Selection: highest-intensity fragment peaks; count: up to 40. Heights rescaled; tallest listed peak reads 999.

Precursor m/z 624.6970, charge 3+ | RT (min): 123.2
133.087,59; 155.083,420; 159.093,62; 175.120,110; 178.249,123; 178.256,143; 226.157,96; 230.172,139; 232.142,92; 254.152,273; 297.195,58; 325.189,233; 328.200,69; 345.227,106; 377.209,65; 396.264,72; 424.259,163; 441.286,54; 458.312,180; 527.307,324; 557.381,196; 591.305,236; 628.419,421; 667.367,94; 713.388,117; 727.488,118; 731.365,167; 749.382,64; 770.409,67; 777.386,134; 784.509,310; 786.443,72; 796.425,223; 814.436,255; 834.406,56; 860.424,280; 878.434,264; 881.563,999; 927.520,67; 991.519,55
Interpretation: [TMT6plex]-M[Oxidation]VDWTIPGVAVILGR (99%)
Precursor error: +8.0 ppm
Cleavages seen: 13 of 14
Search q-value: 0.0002
Protein: CO-methylating acetyl-CoA synthase (Dhaf_2797, B8FXA2)
Position in protein: 145-159
Species: Desulfitobacterium hafniense
Precursor neutral mass: 1871.069 Da
Order not shown by the fragments: V2-D3
Annotation: int PG 155.08, immonium W 159.09, y1 175.12, cleaved tag 230.17, y2 232.14, int PGV 254.15, int PGVA 325.19, y3-NH3 328.20, y3 345.23, b1 377.21, int PGVAV 424.26, y9^2+ 441.29, y4 458.31, b3-CH4SO 527.31, y5 557.38, b3 591.31, y6 628.42, b4-CH4SO 713.39, y7 727.49, b4 777.39, y8 784.51, b5-CH4SO 814.44, b5-H2O 860.42, b5 878.43, y9 881.56, b6-CH4SO 927.52, b6 991.52

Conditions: The sample derives from Desulfitobacterium hafniense DCB-2. Proteins were cut into peptides with trypsin. For these measurements the instrument was Orbitrap Fusion Lumos and fragmentation was done by HCD.